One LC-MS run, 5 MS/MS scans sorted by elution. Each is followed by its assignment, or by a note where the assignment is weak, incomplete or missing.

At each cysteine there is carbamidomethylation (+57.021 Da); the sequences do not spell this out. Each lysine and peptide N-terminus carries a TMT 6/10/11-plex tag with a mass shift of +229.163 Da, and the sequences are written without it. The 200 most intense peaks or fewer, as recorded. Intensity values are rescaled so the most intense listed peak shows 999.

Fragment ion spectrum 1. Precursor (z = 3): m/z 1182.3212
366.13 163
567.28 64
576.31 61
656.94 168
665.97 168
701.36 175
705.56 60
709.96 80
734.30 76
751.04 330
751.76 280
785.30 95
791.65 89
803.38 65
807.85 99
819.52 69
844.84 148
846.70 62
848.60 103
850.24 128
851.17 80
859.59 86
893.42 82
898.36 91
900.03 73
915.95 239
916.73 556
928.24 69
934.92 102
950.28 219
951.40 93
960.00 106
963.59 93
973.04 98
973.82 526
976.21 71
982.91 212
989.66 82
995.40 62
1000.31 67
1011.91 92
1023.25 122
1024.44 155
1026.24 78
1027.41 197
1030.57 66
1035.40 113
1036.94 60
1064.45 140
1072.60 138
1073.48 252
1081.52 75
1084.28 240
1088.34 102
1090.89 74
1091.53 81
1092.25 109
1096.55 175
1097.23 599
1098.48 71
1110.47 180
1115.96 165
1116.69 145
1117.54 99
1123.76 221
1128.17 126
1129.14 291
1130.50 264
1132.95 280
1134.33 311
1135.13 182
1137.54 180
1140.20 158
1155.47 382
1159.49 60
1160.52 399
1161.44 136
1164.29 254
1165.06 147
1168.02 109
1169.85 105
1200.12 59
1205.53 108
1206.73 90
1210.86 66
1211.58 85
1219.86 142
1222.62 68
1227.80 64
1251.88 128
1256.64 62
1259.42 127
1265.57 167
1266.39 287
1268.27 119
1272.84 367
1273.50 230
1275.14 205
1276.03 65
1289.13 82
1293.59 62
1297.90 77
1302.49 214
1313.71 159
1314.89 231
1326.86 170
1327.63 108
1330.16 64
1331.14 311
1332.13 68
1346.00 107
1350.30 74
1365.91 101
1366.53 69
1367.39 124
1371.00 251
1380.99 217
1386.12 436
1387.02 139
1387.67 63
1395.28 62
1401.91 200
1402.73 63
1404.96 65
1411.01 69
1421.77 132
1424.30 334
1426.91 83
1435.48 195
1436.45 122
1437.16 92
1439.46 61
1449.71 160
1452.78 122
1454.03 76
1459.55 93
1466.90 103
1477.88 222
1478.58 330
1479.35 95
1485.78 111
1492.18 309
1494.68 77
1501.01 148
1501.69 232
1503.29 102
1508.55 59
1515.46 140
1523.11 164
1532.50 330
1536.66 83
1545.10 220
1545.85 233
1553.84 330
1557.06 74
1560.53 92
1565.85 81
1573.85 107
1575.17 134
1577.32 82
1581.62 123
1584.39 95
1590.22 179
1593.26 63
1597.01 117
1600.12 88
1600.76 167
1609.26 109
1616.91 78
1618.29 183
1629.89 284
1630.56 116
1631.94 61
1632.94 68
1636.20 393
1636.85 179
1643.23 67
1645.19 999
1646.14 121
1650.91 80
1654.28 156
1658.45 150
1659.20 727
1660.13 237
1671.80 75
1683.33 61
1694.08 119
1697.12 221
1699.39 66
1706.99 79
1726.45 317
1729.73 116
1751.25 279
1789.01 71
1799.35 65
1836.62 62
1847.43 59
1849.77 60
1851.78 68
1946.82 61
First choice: KESKEEETS(ph)IDVAGKPNEVTK via the M+1 peak (0.50); else KESKEEET(ph)SIDVAGKPNEVTK via the M+1 peak (0.30); else KES(ph)KEEETSIDVAGKPNEVTK via the M+1 peak (0.10)
The fragments leave the site open.
Protein match: Monocarboxylate transporter 1 (SLC16A1, P53985) | Position in protein: 459-479
Peak identities for the first candidate: 705.56 y4, 819.52 y5, 916.73 y6, 1331.14 y8, 1401.91 y9, 1501.01 y10, 751.04 y10²⁺, 1272.84 b5-NH3, 859.59 b9-H3PO4²⁺, 973.82 b11-H3PO4²⁺, 1332.13 y8 M+1, 1402.73 y9 M+1

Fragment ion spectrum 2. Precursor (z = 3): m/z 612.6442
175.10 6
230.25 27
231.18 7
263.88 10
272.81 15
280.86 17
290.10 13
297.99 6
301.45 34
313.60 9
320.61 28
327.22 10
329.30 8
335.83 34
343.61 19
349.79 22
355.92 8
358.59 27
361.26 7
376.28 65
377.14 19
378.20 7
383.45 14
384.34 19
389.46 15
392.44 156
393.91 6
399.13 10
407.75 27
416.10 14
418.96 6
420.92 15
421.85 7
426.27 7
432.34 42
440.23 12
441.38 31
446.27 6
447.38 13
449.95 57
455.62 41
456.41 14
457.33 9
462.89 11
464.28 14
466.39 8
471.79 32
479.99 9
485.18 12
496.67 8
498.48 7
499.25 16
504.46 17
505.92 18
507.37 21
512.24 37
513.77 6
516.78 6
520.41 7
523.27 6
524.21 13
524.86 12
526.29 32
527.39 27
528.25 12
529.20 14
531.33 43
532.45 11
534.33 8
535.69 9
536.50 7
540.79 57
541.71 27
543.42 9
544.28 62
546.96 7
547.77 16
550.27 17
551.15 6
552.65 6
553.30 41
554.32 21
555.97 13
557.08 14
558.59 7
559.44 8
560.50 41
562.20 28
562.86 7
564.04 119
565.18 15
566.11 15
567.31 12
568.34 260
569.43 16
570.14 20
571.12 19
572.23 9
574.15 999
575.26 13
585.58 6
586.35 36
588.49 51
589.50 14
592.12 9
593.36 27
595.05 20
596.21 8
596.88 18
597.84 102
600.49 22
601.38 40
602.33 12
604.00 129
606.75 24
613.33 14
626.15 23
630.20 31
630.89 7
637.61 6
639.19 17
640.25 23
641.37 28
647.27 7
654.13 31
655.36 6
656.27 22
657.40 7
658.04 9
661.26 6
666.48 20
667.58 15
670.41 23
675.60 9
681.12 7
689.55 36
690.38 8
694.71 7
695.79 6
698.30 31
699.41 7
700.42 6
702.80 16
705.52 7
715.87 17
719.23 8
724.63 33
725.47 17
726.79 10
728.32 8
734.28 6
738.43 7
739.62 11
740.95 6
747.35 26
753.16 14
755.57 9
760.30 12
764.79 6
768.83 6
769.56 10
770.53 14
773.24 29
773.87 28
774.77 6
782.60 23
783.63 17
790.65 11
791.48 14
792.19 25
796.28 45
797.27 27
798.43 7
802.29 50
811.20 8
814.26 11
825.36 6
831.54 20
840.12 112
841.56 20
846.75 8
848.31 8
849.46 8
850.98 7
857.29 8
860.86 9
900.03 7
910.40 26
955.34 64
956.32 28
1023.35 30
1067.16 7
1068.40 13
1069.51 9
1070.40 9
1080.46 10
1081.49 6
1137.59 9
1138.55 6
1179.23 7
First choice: LPISSST(ph)SN(deam)LHVDR (0.20); else LPISSST(ph)SNLHVDR via the M+1 peak (0.15); else LPISSS(ph)TSNLHVDR via the M+1 peak (0.10); else LPISSSTS(ph)NLHVDR via the M+1 peak (0.05); else something else (0.50)
Peak identities for the first candidate: 526.29 y4, 841.56 y7, 747.35 y13²⁺, 553.30 b3, 773.87 b12²⁺, 831.54 b13²⁺, 593.36 y11-H3PO4²⁺, 782.60 b13-H3PO4²⁺

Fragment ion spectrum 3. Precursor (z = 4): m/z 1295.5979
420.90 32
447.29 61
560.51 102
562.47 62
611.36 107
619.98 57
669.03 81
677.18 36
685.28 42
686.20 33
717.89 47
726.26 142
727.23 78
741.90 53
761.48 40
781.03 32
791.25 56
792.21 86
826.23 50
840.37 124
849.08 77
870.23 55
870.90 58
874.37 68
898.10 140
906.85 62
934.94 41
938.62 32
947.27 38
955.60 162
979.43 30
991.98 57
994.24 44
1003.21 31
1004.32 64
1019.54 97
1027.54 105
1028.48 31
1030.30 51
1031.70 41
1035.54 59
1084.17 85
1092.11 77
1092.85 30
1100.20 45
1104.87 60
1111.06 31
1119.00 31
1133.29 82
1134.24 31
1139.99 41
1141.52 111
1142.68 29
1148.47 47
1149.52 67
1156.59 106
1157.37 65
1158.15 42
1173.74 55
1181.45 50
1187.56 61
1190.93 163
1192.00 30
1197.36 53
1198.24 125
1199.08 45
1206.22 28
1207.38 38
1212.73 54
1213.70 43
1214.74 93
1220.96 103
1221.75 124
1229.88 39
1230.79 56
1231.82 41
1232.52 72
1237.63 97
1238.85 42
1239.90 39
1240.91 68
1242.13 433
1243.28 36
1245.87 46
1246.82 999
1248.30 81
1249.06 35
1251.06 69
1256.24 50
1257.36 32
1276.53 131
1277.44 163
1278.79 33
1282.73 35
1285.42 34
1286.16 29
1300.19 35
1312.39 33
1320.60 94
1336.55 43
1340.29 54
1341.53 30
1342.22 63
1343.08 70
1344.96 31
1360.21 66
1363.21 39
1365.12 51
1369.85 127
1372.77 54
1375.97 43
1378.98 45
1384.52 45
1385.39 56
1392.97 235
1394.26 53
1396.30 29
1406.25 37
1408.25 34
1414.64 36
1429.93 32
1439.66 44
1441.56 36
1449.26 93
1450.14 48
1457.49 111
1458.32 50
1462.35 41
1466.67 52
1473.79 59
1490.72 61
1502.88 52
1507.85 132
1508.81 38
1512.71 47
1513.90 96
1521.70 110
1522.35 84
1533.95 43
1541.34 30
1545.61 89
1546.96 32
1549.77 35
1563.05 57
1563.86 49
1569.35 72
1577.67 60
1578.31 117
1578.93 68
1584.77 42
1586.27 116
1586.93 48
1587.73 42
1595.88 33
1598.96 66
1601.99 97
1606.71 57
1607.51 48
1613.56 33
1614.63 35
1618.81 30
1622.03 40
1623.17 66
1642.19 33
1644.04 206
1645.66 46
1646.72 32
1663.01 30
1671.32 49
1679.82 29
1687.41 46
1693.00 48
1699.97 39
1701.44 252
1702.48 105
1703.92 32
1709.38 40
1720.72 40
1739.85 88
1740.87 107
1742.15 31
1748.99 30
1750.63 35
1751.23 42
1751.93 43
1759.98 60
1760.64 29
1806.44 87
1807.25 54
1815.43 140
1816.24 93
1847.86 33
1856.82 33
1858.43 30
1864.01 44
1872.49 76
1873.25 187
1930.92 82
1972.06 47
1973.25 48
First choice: KAS(ph)IS(ph)LTDDEVDDEEETIEEEEANEGVVDHQTELSNLAK via the M+1 peak (0.50); else KASIS(ph)LT(ph)DDEVDDEEETIEEEEANEGVVDHQTELSNLAK via the M+1 peak (0.25); else KAS(ph)ISLT(ph)DDEVDDEEETIEEEEANEGVVDHQTELSNLAK via the M+1 peak (0.20)
The fragments leave the site open.
Protein match: E1A-binding protein p400 (EP400, Q96L91) | Position in protein: 939-977
Peak identities for the first candidate: 447.29 y2, 560.51 y3, 761.48 y5, 1739.85 y14, 1027.54 y17²⁺, 1156.59 y19²⁺, 1220.96 y20²⁺, 1457.49 y24²⁺, 1586.27 y26²⁺, 1644.04 y27²⁺, 1701.44 y28²⁺, 1815.43 y30²⁺, 1873.25 y31²⁺, 938.62 b4, 1198.24 b16²⁺, 1578.31 b37³⁺, 1601.99 b38³⁺, 1214.74 y9-H2O, 1806.44 y30-H2O²⁺, 611.36 b7-H3PO4²⁺, 669.03 b8-H3PO4²⁺, 726.26 b9-H3PO4²⁺, 1679.82 b11-H3PO4, 898.10 b12-H3PO4²⁺, 955.60 b13-H3PO4²⁺, 1320.60 b19-H3PO4²⁺, 1606.71 b24-H3PO4²⁺, 1671.32 b25-H3PO4²⁺, 1545.61 b37-H3PO4³⁺, 1369.85 y10 or b19²⁺, 1392.97 y23²⁺ or b32³⁺, 1507.85 y37³⁺ or b36-H3PO4³⁺, 1521.70 y25²⁺ or a9

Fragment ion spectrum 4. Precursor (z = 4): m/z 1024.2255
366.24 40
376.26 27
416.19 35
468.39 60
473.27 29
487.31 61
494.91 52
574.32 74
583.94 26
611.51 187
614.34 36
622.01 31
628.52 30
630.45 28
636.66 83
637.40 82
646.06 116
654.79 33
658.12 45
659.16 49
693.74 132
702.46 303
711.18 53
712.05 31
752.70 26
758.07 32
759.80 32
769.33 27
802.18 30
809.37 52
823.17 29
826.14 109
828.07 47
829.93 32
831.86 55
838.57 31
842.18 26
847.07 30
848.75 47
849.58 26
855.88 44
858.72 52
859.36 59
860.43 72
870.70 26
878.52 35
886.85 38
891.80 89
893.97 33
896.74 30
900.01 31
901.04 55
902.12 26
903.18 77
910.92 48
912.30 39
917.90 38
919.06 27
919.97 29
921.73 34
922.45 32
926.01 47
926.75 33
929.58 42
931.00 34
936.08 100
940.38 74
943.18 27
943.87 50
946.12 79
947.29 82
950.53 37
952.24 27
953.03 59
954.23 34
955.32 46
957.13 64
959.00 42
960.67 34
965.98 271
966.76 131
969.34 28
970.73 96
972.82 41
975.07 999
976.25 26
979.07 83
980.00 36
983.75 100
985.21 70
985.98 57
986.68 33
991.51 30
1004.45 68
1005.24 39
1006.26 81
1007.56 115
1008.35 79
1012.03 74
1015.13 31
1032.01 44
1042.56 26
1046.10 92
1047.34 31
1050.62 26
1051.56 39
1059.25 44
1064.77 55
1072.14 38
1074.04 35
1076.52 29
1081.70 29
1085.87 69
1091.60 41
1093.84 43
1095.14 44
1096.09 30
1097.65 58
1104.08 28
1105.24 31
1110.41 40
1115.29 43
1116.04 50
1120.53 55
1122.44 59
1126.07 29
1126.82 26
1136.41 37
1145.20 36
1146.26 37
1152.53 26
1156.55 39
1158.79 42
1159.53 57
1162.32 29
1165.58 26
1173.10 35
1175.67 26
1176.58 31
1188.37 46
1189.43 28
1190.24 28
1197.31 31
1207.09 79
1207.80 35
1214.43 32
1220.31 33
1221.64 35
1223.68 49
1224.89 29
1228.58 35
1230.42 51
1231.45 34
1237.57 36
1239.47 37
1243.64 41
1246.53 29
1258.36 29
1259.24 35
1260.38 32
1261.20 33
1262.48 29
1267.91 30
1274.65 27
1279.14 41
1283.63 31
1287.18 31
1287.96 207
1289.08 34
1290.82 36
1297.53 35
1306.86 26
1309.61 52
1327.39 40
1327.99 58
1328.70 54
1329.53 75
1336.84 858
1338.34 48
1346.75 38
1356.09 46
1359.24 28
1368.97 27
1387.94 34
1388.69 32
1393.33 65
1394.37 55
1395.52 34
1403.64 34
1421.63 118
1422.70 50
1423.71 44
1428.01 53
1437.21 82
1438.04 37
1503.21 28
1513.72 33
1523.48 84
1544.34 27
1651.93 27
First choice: SAVSPSTFNTSIPTNAVSVVSSVDSAQASDMGGES(ph)PGSR via the M+1 peak (0.45); else SAVSPSTFNTSIPTNAVSVVSSVDSAQASDMGGESPGS(ph)R via the M+1 peak (0.05); else something else (0.50)
The fragments leave the site open.
Peak identities for the first candidate: 416.19 y4, 826.14 y8, 957.13 y9, 1230.42 y12, 1287.96 y26²⁺, 1336.84 y27²⁺, 1006.26 b8, 1120.53 b9, 611.51 b10²⁺, 1421.63 b12, 702.46 b12-H2O²⁺, 1231.45 y12 M+1, 1422.70 b12 M+1

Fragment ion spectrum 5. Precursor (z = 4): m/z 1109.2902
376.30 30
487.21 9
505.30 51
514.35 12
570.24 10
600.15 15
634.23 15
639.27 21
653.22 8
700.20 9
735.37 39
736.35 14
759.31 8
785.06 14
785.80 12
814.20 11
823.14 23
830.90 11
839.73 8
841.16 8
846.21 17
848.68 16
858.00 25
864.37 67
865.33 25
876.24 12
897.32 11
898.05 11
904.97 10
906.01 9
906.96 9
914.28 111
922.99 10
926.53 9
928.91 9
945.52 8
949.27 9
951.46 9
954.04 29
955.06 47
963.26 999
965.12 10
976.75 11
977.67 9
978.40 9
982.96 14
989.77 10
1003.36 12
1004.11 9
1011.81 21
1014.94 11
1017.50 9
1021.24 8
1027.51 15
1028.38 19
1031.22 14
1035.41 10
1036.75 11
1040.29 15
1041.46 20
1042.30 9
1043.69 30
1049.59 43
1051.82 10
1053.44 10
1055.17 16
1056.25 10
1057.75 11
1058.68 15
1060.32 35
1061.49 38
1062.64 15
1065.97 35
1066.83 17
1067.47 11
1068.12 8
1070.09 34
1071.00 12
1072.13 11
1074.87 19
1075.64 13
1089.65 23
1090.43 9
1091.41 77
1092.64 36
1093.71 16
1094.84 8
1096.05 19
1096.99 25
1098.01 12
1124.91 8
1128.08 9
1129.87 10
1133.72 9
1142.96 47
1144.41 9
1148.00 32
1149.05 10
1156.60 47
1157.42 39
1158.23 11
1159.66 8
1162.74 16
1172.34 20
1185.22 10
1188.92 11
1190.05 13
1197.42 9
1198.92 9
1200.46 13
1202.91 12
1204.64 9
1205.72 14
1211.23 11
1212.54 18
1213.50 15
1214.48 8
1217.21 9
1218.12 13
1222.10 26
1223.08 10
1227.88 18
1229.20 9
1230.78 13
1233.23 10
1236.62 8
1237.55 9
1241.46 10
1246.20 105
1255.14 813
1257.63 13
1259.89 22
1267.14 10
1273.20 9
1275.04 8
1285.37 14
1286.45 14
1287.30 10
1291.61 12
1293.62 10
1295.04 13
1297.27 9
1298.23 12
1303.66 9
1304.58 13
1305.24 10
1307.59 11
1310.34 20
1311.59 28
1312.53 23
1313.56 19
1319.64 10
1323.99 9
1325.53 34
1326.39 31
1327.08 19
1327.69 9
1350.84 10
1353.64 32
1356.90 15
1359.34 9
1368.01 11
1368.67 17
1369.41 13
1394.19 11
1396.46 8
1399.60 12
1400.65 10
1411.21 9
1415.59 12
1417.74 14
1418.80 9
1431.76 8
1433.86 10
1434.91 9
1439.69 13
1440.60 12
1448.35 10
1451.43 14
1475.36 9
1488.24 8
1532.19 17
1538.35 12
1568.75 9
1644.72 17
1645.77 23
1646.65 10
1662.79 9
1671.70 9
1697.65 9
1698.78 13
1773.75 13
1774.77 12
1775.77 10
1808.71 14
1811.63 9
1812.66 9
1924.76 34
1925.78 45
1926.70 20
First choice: LNLSPS(ph)QYIN(deam)EENLPVYPDEINSSDSINIETEEK via the M+1 peak (0.45); else LNLS(ph)PSQYINEENLPVYPDEINSSDSINIETEEK via the M+2 peak (0.25); else LNLSPS(ph)QYINEEN(deam)LPVYPDEINSSDSINIETEEK via the M+1 peak (0.10); else something else (0.20)
Protein match: Outer kinetochore KNL1 complex subunit KNL1 (KNL1, Q8NG31) | Position in protein: 1729-1762
Peak identities for the first candidate: 376.30 y1, 505.30 y2, 735.37 y4, 864.37 y5, 1091.41 y7, 1156.60 y18²⁺, 1049.59 b7, 1325.53 b9, 1925.78 b14, 1065.97 y17-H2O²⁺, 639.27 b4-H2O, 914.28 b14-H3PO4²⁺, 963.26 b14²⁺ or b15-H3PO4²⁺, 736.35 y4 M+1, 865.33 y5 M+1, 1326.39 b9 M+1, 1926.70 b14 M+1

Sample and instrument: The material is from Homo sapiens. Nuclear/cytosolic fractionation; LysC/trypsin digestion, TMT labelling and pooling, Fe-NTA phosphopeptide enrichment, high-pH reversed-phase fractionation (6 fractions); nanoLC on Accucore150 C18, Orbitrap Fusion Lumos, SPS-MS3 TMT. Digestion of the proteins employed trypsin. Instrument = Orbitrap Fusion Lumos; fragmentation = CID. Fragment m/z values are accurate only to about 0.5.